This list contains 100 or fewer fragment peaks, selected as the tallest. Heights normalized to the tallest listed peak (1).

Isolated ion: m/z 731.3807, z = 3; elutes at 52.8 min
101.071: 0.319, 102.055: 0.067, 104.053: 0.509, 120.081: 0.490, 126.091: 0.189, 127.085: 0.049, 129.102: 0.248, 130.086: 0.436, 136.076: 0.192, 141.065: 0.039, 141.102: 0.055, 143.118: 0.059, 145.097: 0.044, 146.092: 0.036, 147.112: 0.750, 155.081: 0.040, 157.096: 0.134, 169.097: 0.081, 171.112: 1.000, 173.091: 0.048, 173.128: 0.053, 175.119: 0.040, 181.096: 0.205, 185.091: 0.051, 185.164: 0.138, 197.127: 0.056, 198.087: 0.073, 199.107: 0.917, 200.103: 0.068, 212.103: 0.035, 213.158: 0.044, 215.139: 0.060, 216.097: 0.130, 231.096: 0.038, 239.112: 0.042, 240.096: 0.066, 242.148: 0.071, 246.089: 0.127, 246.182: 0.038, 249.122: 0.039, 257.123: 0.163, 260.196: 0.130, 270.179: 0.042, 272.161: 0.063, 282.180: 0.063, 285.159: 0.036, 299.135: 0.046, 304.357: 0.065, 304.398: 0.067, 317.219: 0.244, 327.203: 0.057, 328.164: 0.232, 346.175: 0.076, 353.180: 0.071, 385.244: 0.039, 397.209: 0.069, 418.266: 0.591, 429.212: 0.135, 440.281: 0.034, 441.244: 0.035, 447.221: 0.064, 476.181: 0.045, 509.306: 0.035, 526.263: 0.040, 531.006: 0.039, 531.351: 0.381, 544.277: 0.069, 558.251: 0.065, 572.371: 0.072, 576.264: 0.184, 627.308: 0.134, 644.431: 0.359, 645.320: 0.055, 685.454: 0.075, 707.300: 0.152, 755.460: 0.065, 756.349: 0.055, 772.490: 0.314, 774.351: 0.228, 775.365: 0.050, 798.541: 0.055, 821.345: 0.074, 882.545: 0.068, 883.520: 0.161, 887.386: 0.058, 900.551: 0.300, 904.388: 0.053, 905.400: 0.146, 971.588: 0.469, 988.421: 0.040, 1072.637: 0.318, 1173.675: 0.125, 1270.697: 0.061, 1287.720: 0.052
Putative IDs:
1) PTPTFTEMNTTAQQLLTGIK, probability 0.99
Modified residues: none
Mass error: +0.4 ppm
Cleavages seen: 16 of 19
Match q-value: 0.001
Order taken from the database: P1-T2, P3-T4, E7-M8
Fragment assignments: y1+ +K = 147.11, y2+ +I = 260.20, y3+ +G = 317.22, y4+ +T = 418.27, y5+ +L = 531.35, y6+ +L = 644.43, y7+ +Q = 772.49, y8+ +Q = 900.55, y9+ +A = 971.59, y10+ +T = 1072.64, y11+ +T = 1173.68, y12+ +N = 1287.72, b2+ +PT = 199.11, b4+ +PT = 397.21, b5+ +F = 544.28, b6+ +T = 645.32, b8+ +EM = 905.40, y1-H2O+ = 129.10, y1-NH3+ = 130.09, y7-NH3+ = 755.46, y8-H2O+ = 882.55, y8-NH3+ = 883.52, y12-NH3+ = 1270.70, b2-H2O+ = 181.10, b5-H2O+ = 526.26, b6-H2O+ = 627.31, b7-H2O+ = 756.35, b8-H2O+ = 887.39, a2+ = 171.11, int. TA-CO = 145.10, int. TA-H2O = 155.08, int. TA = 173.09, int. LT-H2O = 197.13, int. NT-H2O = 198.09, int. AQ = 200.10, int. LT = 215.14, int. NT = 216.10, int. TE = 231.10, int. QL = 242.15, int. MN = 246.09, int. TF = 249.12, int. QQ = 257.12, int. LTG = 272.16, int. AQQ = 328.16, int. PTF = 346.18, int. LLTG = 385.24, int. AQQL = 441.24, int. TPTF = 447.22, int. TEMN = 476.18, int. PTFTE = 576.26, immonium Q = 101.07, immonium E = 102.06, immonium M = 104.05, immonium F = 120.08

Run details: The sample is from Prorocentrum donghaiense. Sample conditions: material: cells (field phytoplankton); setting: coastal sea, dinoflagellate bloom area; extract: tryptic peptides, high-pH reversed-phase fraction. Proteolysis was carried out with trypsin. Instrument: Q Exactive HF, HCD.